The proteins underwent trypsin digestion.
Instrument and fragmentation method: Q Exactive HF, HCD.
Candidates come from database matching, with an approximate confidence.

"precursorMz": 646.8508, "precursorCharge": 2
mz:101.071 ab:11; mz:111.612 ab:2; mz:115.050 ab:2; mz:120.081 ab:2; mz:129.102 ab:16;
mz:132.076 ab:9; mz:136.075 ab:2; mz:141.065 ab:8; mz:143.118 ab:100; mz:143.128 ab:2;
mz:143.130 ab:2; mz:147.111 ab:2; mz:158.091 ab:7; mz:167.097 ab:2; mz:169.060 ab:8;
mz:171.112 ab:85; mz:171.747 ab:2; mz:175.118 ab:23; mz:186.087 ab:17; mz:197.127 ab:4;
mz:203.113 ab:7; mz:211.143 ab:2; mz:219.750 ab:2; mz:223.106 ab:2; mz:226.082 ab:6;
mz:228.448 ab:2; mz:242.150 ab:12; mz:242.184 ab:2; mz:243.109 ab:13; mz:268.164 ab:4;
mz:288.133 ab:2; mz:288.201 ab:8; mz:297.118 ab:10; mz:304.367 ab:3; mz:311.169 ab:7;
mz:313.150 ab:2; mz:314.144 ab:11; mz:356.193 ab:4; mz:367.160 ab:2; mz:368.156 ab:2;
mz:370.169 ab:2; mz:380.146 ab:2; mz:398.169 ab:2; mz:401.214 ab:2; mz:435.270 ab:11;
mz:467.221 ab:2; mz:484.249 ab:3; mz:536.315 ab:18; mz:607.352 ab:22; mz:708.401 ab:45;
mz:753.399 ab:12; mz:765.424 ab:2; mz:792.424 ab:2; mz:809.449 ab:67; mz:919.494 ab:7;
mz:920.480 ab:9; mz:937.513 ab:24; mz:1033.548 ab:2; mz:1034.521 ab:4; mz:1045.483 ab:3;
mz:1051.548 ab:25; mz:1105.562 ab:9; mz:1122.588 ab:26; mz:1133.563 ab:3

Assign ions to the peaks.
{"y1+": 175.118, "y2+": 288.201, "y3+": 435.270, "y4+": 536.315, "y5+": 607.352, "y6+": 708.401, "y7+": 809.449, "y8+": 937.513, "y9+": 1051.548, "y10+": 1122.588, "b2+": 171.112, "b3+": 242.150, "b4+": 356.193, "b5+": 484.249, "y1-NH3+": 158.091, "y7-NH3+": 792.424, "y8-H2O+": 919.494, "y8-NH3+": 920.480, "y9-H2O+": 1033.548, "y9-NH3+": 1034.521, "y10-NH3+": 1105.562, "b5-NH3+": 467.221, "a2+": 143.118, "int AN": 186.087, "int NQ": 243.109, "int ANQ": 314.144, "imm. Q": 101.071, "imm. F": 120.081}

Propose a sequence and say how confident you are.
#1 AVANQTTATFIR: 99%

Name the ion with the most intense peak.
Identity of m/z 143.118: a2+ - the first 2 residues (AV), charge 1+, minus CO.

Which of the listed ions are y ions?
y1, y2, y3, y4, y5, y6, y7, y8, y9 and y10.

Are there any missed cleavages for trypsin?
No missed sites.